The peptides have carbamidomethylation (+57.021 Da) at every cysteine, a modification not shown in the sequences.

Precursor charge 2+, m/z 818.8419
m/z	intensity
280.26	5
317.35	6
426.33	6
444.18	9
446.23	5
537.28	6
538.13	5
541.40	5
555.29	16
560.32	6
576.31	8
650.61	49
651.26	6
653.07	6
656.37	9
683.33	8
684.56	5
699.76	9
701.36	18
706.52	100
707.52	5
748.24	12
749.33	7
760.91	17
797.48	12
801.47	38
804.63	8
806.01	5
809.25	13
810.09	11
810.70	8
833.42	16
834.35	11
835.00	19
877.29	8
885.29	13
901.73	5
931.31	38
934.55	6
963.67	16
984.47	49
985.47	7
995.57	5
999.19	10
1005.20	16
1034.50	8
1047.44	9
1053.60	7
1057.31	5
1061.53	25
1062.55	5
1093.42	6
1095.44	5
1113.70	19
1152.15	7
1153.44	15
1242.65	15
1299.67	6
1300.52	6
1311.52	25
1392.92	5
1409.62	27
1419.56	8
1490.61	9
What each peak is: y_3 +VAK at 317.35; y_4 +E at 446.23; y_6 +PY at 706.52; y_8 +YD at 984.47; y_9 +E at 1113.70; y_10 +E at 1242.65; y_11 +S(ph) at 1409.62; b_7 at 931.31; b_11 at 1419.56; b_12 +A at 1490.61; y_9-18 at 1095.44; y_11-98 at 1311.52; y_11-98(2+) at 656.37; b_4-98 at 426.33; b_5-98 at 555.29; b_7-98 at 833.42; b_9-98 at 1093.42; y_6 13C at 707.52; b_7-98 13C at 834.35; y_8 13C at 985.47
Likeliest peptide: VQS(ph)EEYDPYEVAK
Assignment confidence: confident
Modified residues: phosphorylation on S3 | Chemical formula: C69H102N15O29P | Theoretical neutral mass: 1635.6705 Da | Share of listed intensity explained: 45% | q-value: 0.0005 | Precursor neutral mass: 1635.669 Da | Order not shown by the fragments: V1-Q2, Y6-D7, P8-Y9

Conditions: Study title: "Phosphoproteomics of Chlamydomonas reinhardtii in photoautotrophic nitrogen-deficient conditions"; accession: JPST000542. Sample conditions: organism: Chlamydomonas reinhardtii; material: cells; genotype: wild type; medium: photoautotrophic, nitrogen-deficient, air with 5% CO2. Proteolysis: trypsin. Tandem mass spectra were obtained on LTQ Orbitrap. Expect fragment mass errors of up to 0.5 m/z.